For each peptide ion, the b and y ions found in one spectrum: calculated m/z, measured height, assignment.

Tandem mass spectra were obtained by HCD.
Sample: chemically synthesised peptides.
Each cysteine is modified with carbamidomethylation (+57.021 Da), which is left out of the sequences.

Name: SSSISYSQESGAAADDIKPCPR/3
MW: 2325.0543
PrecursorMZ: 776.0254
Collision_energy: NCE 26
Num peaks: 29
175.071 4 b2
262.103 11 b3
272.172 1 y2
329.179 6 y5++
375.187 3 b4
462.219 6 b5
500.748 1 y8++
529.255 15 y4
536.266 1 y9++
571.785 4 y10++
625.283 1 b6
635.814 5 y12++
657.350 4 y5
679.330 15 y13++
743.851 19 y14++
770.434 6 y6
807.881 16 y15++
851.397 64 y16++
885.461 3 y7
932.928 43 y17++
976.444 100 y18++
1000.488 3 y8
1032.986 6 y19++
1071.525 3 y9
1076.502 7 y20++
1142.562 3 y10
1270.621 1 y12
1357.653 3 y13
1486.695 1 y14

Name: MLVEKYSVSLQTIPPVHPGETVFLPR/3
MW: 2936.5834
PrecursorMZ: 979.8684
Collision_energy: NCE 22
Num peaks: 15
175.119 5 y1
344.200 6 b3
473.243 7 b4
690.366 8 b12++
723.399 100 y13++
764.401 5 b6
851.433 5 b7
950.502 8 b8
994.552 6 y18++
1015.557 16 y9
1087.602 7 y20++
1152.616 4 y10
1169.134 10 y21++
1445.790 26 y13
1492.808 16 b13

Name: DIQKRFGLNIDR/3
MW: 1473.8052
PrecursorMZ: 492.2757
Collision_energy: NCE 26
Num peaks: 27
175.119 30 y1
229.118 23 b2
259.140 1 y4++
290.146 4 y2
315.682 1 y5++
321.190 6 b5++
357.177 4 b3
394.724 3 b6++
403.230 6 y3
417.727 1 y7++
423.235 1 b7++
479.777 3 b8++
495.778 20 y8++
517.273 13 y4
536.799 4 b9++
559.825 48 y9++
593.341 2 b10++
623.854 100 y10++
630.357 2 y5
641.373 1 b5
650.854 12 b11++
680.396 1 y11++
687.378 3 y6
834.447 2 y7
845.463 1 b7
958.547 1 b8
1072.590 2 b9

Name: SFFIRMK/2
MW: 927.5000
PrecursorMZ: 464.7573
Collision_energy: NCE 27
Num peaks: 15
147.113 3 y1
235.108 31 b2
278.153 2 y2
326.184 1 b5++
347.707 27 y5++
382.176 6 b3
391.705 1 b6++
421.241 17 y6++
434.254 10 y3
495.260 1 b4
547.338 29 y4
651.361 3 b5
694.407 100 y5
782.402 3 b6
841.475 2 y6

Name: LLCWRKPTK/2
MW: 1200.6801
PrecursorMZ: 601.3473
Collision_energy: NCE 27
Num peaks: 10
147.113 42 y1
227.175 32 b2
345.213 42 y3
477.771 17 b7++
488.263 100 y7++
544.805 38 y8++
629.409 19 y5
815.489 53 y6
857.481 40 b6
975.519 92 y7

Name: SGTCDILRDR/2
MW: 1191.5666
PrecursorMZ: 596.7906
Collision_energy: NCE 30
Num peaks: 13
145.061 5 b2
175.119 100 y1
246.108 4 b3
290.146 6 y2
336.711 67 y5++
394.225 5 y6++
474.240 6 y7++
521.166 14 b5
524.764 15 y8++
559.331 4 y4
672.415 5 y5
947.473 5 y7
1018.462 67 b9

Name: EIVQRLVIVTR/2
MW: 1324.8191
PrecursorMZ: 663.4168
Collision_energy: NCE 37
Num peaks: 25
175.119 100 y1
243.134 47 b2
276.167 18 y2
313.685 2 b5++
342.202 7 b3
370.227 5 b6++
375.235 23 y3
419.761 6 b7++
428.790 5 y7++
476.303 2 b8++
488.319 31 y4
492.819 5 y8++
525.837 2 b9++
542.353 13 y9++
576.361 2 b10++
587.388 32 y5
598.896 56 y10++
626.362 16 b5
700.472 56 y6
739.446 15 b6
838.515 38 b7
951.599 57 b8
984.631 1 y8
1050.667 28 b9
1151.715 20 b10

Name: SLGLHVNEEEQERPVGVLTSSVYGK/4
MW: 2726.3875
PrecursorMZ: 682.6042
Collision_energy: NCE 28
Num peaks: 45
147.113 4 y1
201.123 11 b2
204.134 10 y2
258.145 4 b3
320.669 2 y6++
367.198 21 y3
371.193 7 y7++
425.725 2 b8++
427.735 3 y8++
466.266 7 y4
490.246 3 b9++
507.915 1 b13+++
508.288 7 b5
553.298 22 y5
554.767 2 b10++
573.288 2 b15+++
592.295 3 b16+++
607.356 8 b6
618.796 1 b11++
625.318 2 b17+++
640.330 46 y6
681.891 3 y13++
696.695 6 b19+++
721.399 3 b7
741.378 70 y7
746.412 6 y14++
761.368 11 b13++
786.396 6 y21+++
810.441 11 y15++
824.091 2 y22+++
843.098 22 y23+++
850.442 6 b8
854.462 16 y8
859.429 7 b15++
874.963 9 y16++
887.940 77 b16++
937.474 100 b17++
939.484 5 y17++
979.484 6 b9
994.016 24 b18++
1044.540 2 b19++
1061.027 3 y19++
1108.527 3 b10
1110.561 3 y20++
1365.628 1 b12

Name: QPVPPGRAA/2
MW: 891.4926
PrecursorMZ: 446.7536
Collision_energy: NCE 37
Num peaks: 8
161.092 9 y2
236.137 15 y5++
284.664 40 y6++
325.187 9 b3
374.215 10 y4
471.267 75 y5
568.320 100 y6
667.389 32 y7

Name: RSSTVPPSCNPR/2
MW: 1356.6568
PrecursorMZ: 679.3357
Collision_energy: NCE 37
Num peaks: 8
175.119 13 y1
272.172 20 y2
514.253 14 y9++
531.289 77 b5
827.383 100 y7
1086.500 13 b10
1114.531 17 y10
1201.563 56 y11

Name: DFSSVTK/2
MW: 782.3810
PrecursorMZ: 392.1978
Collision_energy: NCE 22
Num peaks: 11
147.113 3 y1
248.160 8 y2
261.150 1 y5++
263.103 17 b2
334.684 5 y6++
347.229 3 y3
350.135 2 b3
434.261 12 y4
521.293 100 y5
637.283 1 b6
668.361 2 y6

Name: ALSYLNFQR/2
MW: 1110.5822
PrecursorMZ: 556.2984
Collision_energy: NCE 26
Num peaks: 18
175.119 6 y1
185.128 37 b2
272.160 13 b3
303.178 5 y2
339.190 2 y5++
420.722 3 y6++
435.224 4 b4
450.246 9 y3
464.238 6 y7++
520.780 3 y8++
548.308 2 b5
564.289 40 y4
662.351 1 b6
677.373 45 y5
840.436 26 y6
927.468 100 y7
937.478 1 b8
1040.552 1 y8

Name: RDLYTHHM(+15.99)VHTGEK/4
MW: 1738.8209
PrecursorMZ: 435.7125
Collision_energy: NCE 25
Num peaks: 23
147.113 7 y1
272.135 3 b2
333.177 4 y3
364.507 7 y9+++
385.219 9 b3
393.698 4 b6++
398.189 2 y10+++
409.197 2 y7++
434.225 8 y4
436.208 100 b10+++
462.228 4 b7++
477.727 17 y8++
488.898 4 b12+++
490.238 2 y12+++
531.912 15 b13+++
535.745 4 b8++
546.256 7 y9++
548.283 7 b4
571.283 2 y5
585.280 5 b9++
596.780 2 y10++
649.330 9 b5
786.389 5 b6